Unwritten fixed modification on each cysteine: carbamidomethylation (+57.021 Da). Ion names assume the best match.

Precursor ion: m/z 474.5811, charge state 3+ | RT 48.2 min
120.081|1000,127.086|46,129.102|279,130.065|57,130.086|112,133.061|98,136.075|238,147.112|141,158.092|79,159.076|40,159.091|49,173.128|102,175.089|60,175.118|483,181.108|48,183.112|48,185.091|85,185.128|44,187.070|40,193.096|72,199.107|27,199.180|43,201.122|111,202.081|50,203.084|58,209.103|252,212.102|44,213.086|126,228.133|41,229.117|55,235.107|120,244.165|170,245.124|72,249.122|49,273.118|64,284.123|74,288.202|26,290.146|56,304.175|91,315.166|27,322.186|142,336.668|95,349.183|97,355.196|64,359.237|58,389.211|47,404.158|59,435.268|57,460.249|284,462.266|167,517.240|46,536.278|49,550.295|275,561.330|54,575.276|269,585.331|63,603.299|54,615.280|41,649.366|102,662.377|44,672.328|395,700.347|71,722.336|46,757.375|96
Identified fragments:
175.12: y1
290.15: y2
389.21: y3
460.25: y4
575.28: y5
672.33: y6
336.67: y6^2+
209.10: b2
322.19: b3
435.27: b4
550.30: b5
649.37: b6
158.09: y1-NH3
273.12: y2-NH3
304.18: b3-H2O
181.11: a2
284.12: internal PN[Deamidated]A
Ranking:
1) HALLDVTPN[Deamidated]AVDR	near certain
Formula: C61H100N18O21 | Calculated mass: 1420.7310 Da | Error: -6.7 ppm | Intensity explained: 38% | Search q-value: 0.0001 | Neutral mass: 1420.721 Da

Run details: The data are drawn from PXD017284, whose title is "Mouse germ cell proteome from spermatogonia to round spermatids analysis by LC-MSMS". Sample origin: Mus musculus. Sample conditions: material: male germ cells; fraction: fraction 1. The proteins were cleaved with trypsin. MS instrument: Q Exactive HF | fragmentation: HCD.